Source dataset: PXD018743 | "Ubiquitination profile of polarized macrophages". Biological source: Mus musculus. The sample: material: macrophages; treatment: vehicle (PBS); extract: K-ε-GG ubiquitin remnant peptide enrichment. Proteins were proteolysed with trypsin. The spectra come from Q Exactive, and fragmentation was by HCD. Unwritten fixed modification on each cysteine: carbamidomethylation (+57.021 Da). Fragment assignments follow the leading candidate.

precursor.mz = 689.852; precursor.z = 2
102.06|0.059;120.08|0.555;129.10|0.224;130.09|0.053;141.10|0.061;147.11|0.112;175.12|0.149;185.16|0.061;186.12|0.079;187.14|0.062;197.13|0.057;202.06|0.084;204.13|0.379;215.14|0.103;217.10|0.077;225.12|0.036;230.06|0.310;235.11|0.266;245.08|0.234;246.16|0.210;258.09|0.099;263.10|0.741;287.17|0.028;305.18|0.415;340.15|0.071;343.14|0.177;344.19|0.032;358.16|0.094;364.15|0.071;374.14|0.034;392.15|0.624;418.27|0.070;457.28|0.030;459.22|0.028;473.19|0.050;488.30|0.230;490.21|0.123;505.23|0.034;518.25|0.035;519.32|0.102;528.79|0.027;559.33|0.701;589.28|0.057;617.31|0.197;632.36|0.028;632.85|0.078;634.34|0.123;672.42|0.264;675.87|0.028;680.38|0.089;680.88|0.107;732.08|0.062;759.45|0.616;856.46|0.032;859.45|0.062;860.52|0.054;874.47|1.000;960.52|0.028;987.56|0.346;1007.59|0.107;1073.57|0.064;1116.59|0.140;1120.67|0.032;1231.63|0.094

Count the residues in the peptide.
Residues: 11.

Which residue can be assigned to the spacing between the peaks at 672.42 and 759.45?
The gap equals 87.03 and corresponds to serine (S), which has a residue mass of 87.03.

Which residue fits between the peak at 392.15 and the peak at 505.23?
Taking the difference yields 113.08, in agreement with leucine or isoleucine (L/I), residue mass 113.08.

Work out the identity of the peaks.
y1 175.12
y2 246.16
y3 488.30
y4 559.33
y5 672.42
y6 759.45
y7 874.47
y8 987.56
y10 1231.63
b2 263.10
b3 392.15
b4 505.23
y7-H2O 856.46
b3-H2O 374.14
a2 235.11
a3 364.15
int(DE) 245.08
int(DEL-H2O) 340.15
int(DEL) 358.16
int(DELD) 473.19
Imm-E 102.06
Imm-F 120.08

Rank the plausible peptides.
{"FDELDSIAK[GG]AR": 0.99}

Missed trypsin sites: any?
It has none.